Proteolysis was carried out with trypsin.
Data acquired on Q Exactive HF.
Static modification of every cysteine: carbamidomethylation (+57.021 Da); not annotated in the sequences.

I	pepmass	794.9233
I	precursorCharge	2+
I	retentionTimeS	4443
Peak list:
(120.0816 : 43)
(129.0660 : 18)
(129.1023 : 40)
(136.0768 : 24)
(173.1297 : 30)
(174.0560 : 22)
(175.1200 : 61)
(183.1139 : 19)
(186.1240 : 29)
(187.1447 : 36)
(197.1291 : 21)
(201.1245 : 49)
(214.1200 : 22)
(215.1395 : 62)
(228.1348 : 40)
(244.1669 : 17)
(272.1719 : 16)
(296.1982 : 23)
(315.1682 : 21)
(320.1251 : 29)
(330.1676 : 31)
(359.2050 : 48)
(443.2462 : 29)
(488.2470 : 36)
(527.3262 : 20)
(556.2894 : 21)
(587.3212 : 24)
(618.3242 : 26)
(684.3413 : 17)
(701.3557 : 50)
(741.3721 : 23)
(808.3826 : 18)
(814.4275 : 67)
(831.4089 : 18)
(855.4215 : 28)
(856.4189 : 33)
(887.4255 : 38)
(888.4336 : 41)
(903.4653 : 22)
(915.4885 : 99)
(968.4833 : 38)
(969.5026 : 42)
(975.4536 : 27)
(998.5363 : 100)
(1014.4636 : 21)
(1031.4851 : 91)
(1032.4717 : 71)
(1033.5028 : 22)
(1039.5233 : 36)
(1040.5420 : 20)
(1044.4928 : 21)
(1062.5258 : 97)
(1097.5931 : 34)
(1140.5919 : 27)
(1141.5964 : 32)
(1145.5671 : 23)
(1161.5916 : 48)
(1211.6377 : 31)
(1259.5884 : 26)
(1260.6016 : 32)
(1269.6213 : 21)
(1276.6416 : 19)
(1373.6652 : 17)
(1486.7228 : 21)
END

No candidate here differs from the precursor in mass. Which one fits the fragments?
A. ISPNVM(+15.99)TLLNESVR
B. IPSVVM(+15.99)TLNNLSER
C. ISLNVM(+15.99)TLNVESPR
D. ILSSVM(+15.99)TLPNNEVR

C, which is ISLNVM(+15.99)TLNVESPR. Per candidate, the matched b and y ions number 2 for A, 2 for B, 12 for C and 1 for D.

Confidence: near certain
Fragment annotation: a(2) 173.1297, y(1) 175.1200, b(2)-H2O 183.1139, b(2) 201.1245, y(2) 272.1719, b(3)-H2O 296.1982, int SLN 315.1682, y(3) 359.2050, y(4) 488.2470, b(5) 527.3262, y(5) 587.3212, y(6)-NH3 684.3413, y(6) 701.3557, y(7) 814.4275, y(8) 915.4885, y(9) 1062.5258, y(10)-CH4SO 1097.5931, y(10) 1161.5916, y(11)-CH4SO 1211.6377